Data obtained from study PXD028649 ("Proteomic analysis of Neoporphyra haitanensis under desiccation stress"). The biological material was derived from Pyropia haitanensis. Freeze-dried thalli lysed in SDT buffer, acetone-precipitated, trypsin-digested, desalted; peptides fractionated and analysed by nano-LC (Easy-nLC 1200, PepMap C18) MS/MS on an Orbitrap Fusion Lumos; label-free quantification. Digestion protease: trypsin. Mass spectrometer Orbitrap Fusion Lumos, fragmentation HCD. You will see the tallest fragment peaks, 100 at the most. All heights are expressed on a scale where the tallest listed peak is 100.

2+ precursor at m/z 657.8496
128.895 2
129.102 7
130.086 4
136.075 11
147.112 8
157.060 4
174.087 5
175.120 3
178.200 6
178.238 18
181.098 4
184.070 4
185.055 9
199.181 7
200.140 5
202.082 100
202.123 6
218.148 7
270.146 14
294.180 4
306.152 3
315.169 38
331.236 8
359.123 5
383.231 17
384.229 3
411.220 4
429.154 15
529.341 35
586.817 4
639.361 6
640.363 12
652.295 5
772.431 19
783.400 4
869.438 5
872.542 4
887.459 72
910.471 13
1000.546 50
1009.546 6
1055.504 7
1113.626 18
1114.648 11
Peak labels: 147.112 = y_1+ +K | 218.148 = y_2+ +A | 331.236 = y_3+ +L | 529.341 = y_5+ +PT | 772.431 = y_7+ +DQ | 887.459 = y_8+ +D | 1000.546 = y_9+ +L | 1113.626 = y_10+ +L | 202.082 = b_2+ +SN | 315.169 = b_3+ +L | 129.102 = y_1-H2O+ | 130.086 = y_1-NH3+ | 200.140 = y_2-H2O+ | 640.363 = y_6-NH3+ | 869.438 = y_8-H2O+ | 184.070 = b_2-H2O+ | 185.055 = b_2-NH3+ | 411.220 = b_4-NH3+ | 174.087 = a_2+ | 359.123 = internal DDQ | 383.231 = internal PTLA
Sequence: SNLLDDQPTLAK [confident]
Modified residues: none; Elemental formula: C56H95N15O21; Calculated monoisotopic mass: 1313.6827 Da; Precursor error: +1.5 ppm; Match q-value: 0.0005